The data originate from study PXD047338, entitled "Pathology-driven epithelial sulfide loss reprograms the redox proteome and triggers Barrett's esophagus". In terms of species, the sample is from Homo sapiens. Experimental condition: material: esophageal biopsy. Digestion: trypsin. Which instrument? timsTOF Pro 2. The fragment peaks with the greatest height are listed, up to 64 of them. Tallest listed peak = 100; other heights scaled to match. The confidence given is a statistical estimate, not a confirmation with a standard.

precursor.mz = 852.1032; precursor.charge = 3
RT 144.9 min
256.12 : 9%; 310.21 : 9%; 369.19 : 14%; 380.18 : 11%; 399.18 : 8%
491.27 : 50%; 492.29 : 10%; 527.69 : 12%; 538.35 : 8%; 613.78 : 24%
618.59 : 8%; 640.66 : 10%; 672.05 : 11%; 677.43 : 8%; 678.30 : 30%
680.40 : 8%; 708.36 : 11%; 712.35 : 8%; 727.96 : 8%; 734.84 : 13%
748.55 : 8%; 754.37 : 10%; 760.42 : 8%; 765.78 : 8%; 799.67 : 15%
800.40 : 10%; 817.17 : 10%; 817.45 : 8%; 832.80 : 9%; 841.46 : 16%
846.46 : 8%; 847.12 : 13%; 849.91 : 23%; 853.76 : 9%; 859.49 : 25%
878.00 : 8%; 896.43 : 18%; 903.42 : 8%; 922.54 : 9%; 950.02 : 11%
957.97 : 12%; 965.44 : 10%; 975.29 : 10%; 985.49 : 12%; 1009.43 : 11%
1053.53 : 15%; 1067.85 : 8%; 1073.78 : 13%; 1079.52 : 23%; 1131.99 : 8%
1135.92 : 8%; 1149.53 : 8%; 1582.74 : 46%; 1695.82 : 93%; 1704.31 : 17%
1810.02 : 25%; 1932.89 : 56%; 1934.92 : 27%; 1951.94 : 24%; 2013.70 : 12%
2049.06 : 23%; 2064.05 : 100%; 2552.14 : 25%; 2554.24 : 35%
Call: HLEGLSEEAIM[Oxidation]ELNLPTGIPIVY
Estimated probability: 80%
Observed mass: 2553.288 Da
Marked peaks:
310.21  int. PIV
613.78  b11++
678.30  b12++
734.84  b13++
859.49  y8+
1582.74  b14+
1695.82  b15+
2064.05  b19+